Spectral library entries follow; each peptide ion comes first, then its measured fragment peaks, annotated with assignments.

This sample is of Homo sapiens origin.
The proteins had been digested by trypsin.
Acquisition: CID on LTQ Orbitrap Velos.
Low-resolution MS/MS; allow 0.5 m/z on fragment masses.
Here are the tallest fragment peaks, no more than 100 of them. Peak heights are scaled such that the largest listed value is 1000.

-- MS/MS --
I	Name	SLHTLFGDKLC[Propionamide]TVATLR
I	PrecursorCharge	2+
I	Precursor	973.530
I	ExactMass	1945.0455
320.12: 59 b3-18
338.13: 56 b3
389.30: 44 y3
394.27: 31
395.21: 30
421.22: 115 b4-18
422.26: 25
439.20: 124 b4
440.30: 29 b4 iso1
460.37: 87 y4
506.34: 38
516.40: 33
524.29: 49 a5
534.29: 238 b5-18
535.35: 62
552.31: 154 b5
559.43: 46 y5
653.46: 70
654.40: 33
660.45: 121 y6
663.35: 47
671.36: 103 a6
681.42: 164 b6-18
682.51: 44 b6-18 iso1
698.54: 36
699.37: 166 b6
700.35: 61 b6 iso1
738.53: 44 b7-18
754.78: 45
756.39: 46 b7
805.18: 242 y14^2
805.99: 61
834.47: 382 y7
835.52: 156 y7 iso1
836.61: 29
853.41: 87 b8-18
854.54: 37 b8-18 iso1
855.71: 50
856.64: 35
864.72: 534 y15-18^2
865.56: 123
871.48: 266 b8
872.47: 81 b8 iso1
873.77: 1000 y15^2
874.63: 219
912.42: 68
921.35: 37
929.31: 28
930.01: 29 y16^2
935.75: 25
938.31: 109
941.29: 36
942.87: 59
943.63: 32
947.50: 641 y8
948.60: 136 y8 iso1
949.53: 41
951.46: 70
952.25: 82
955.85: 197
956.61: 118
964.71: 625 prec-18^2
965.65: 52
999.62: 67 b9
1075.68: 614 y9
1076.67: 289 y9 iso1
1077.74: 99
1094.60: 136 b10-18
1095.61: 73
1112.70: 60 b10
1113.63: 73
1190.68: 162 y10
1191.69: 114 y10 iso1
1192.71: 28
1229.69: 38 y11-18
1247.70: 927 y11
1248.70: 599 y11 iso1
1249.74: 188
1286.80: 42 b11
1287.76: 53
1376.69: 33 y12-18
1394.81: 926 y12
1395.76: 687 y12 iso1
1396.77: 271
1468.80: 26 b13-18
1486.79: 73 b13
1487.80: 61 b13 iso1
1507.88: 363 y13
1508.88: 279 y13 iso1
1509.92: 120
1557.87: 62 b14
1558.87: 31 b14 iso1
1590.86: 37 y14-18
1591.86: 27
1608.93: 278 y14
1609.94: 234 y14 iso1
1610.92: 68
1771.96: 43 b16
1772.91: 36 b16 iso1
1774.02: 38
Posterior probability: 0.90

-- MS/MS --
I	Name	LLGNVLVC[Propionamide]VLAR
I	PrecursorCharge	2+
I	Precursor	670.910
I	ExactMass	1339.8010
199.11: 26 a2
227.08: 32 b2
246.10: 78 y2
271.15: 15
284.23: 11
285.10: 18
339.16: 23
353.23: 26
356.18: 14
359.21: 68 y3
367.11: 59
370.18: 13
381.21: 34 b4-17
384.18: 54
398.24: 43 b4
424.20: 10
452.21: 101
453.27: 10
458.29: 86 y4
466.11: 19
469.32: 68 a5
479.64: 45
480.29: 230 b5-17
481.36: 24 b5-17 iso1
483.26: 22
496.45: 13
497.30: 210 b5
498.30: 17 b5 iso1
540.43: 14
549.10: 21
557.85: 34 y10^2
565.49: 34
576.54: 13
577.50: 11
579.34: 46
582.37: 24 a6
583.38: 11
589.73: 28
593.30: 191 b6-17
594.43: 20 b6-17 iso1
596.36: 31
597.50: 11
605.51: 14
606.50: 10
607.50: 14
610.35: 126 b6
611.43: 22 b6 iso1
614.52: 53
619.48: 30
624.93: 11
632.37: 565 y5
633.40: 83 y5 iso1
635.43: 13
642.47: 16
647.57: 12
652.30: 31
653.32: 62
654.26: 19
658.92: 17
660.12: 14
661.79: 67
662.48: 62
692.39: 190 b7-17
693.43: 25 b7-17 iso1
709.50: 61 b7
710.43: 13 b7 iso1
730.53: 11
731.48: 554 y6
732.46: 88 y6 iso1
743.57: 14
744.48: 14
753.33: 17
764.41: 11
844.54: 1000 y7
845.53: 204 y7 iso1
852.48: 16
866.43: 36 b8-17
867.74: 15
869.58: 18
883.65: 29 b8
904.74: 10
940.55: 10
943.61: 167 y8
944.62: 39 y8 iso1
965.56: 31 b9-17
982.54: 55 b9
983.53: 14 b9 iso1
1057.68: 56 y9
1058.72: 13 y9 iso1
1078.68: 28 b10-17
1079.62: 12 b10-17 iso1
1095.68: 120 b10
1096.75: 28 b10 iso1
1097.65: 16
1114.68: 338 y10
1115.67: 88 y10 iso1
1166.77: 33 b11
1167.84: 12 b11 iso1
Posterior probability: 0.90